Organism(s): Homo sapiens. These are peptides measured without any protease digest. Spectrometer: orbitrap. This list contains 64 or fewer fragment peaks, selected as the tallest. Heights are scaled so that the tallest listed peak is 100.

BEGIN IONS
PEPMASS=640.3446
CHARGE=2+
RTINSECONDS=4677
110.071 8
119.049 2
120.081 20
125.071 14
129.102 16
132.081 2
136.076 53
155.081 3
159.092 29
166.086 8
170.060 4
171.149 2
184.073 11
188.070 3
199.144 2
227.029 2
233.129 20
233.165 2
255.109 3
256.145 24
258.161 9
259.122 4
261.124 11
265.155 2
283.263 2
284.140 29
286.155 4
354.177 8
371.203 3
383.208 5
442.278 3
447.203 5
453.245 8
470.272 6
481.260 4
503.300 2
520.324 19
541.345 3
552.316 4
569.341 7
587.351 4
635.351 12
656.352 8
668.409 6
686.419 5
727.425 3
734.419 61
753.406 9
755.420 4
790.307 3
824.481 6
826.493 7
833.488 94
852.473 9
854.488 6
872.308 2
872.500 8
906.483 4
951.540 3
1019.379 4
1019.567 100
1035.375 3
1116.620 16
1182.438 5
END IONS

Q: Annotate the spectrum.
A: 1019.567 y8 | 833.488 y7 | 734.419 y6 | 136.076 imm(Y) | 159.092 imm(W) | 284.140 internal-PW | 256.145 internal-PW-28 | 120.081 imm(F) | 233.129 a2 | 520.324 y4 | 1116.620 y9 | 635.351 y5 | 261.124 b2 | 753.406 internal-PWVVDR | 258.161 internal-WV-28 | 166.086 y1 | 470.272 internal-VVDR | 383.208 internal-PWV | 447.203 b3 | 286.155 internal-WV | 371.203 internal-VDR | 171.149 internal-VV-28 | 503.300 y4-17 | 265.155 y2 | 199.144 internal-VV

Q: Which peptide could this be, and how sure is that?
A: {"YPWVVDRVVF": "99%"}

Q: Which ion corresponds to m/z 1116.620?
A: Ion: y9. m/z: 1116.620. Corresponds to the last 9 residues (PWVVDRVVF), charge 1+.

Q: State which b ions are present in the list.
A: b2 and b3.